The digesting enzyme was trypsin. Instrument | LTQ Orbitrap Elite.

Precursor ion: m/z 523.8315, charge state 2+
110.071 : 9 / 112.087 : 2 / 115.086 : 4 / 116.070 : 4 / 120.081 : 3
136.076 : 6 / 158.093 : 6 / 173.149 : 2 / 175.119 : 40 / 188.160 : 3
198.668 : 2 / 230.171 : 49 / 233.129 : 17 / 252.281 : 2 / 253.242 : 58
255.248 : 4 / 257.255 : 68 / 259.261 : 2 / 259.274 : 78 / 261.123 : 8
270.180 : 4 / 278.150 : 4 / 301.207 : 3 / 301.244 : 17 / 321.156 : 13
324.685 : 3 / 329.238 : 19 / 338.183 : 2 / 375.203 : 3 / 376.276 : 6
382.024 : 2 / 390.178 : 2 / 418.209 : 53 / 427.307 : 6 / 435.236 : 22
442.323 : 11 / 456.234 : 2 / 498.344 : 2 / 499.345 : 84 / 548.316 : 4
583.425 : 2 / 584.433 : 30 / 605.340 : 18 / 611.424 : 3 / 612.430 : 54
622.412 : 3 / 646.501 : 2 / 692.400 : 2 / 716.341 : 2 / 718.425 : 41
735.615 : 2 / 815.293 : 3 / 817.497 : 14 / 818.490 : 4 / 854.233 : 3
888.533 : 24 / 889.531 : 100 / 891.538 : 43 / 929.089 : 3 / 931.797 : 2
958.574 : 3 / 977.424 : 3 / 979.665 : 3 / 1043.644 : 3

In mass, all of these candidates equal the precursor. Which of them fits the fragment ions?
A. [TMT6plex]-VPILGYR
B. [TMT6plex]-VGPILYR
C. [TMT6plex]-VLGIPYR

Candidate C: [TMT6plex]-VLGIPYR.

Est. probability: 99%
Peak labels:
y1+ 175.119
y2+ 338.183
y3+ 435.236
y4+ 548.316
y5+ 605.340
y6+ 718.425
b1+ 329.238
b2+ 442.323
b3+ 499.345
b4+ 612.430
y1-NH3+ 158.093
y2-NH3+ 321.156
y3-NH3+ 418.209
a1+ 301.244
a4+ 584.433
Imm-R-NH3 112.087
Imm-Y 136.076
whole tag 230.171